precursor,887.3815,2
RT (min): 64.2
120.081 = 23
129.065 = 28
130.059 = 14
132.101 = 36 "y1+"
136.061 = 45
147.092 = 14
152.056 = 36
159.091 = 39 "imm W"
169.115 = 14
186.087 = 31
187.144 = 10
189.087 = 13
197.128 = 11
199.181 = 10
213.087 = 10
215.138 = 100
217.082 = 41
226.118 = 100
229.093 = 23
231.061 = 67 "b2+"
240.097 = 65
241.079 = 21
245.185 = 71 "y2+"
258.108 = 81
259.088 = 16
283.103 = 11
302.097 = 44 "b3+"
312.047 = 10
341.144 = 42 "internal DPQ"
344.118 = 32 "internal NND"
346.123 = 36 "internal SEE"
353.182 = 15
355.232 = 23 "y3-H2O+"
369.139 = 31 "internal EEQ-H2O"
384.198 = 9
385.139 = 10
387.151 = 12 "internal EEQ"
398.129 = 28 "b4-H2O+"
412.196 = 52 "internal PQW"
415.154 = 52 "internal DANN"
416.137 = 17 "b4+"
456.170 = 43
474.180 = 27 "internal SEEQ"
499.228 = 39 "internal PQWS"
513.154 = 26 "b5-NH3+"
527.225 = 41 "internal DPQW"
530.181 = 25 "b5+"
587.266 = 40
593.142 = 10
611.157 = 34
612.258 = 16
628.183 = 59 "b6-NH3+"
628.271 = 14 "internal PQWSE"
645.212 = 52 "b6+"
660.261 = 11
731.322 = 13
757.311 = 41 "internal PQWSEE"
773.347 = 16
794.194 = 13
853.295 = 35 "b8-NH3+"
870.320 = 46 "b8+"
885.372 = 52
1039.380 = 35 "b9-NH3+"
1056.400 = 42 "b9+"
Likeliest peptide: DDANNDPQWSEEQLI
P(correct): 99%
Formula: C74H108N20O31
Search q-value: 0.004
Organism: Homo sapiens
Cleavage: one end was not made by the enzyme
Order not fixed by the main ion series: P7-Q8, S10-Q13

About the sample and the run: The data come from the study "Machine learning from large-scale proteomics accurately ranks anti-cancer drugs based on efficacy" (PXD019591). Sample source (organism): Homo sapiens. Recorded for this sample: material: cancer cell line. The proteins had been digested by trypsin. MS/MS acquired on Q Exactive Plus.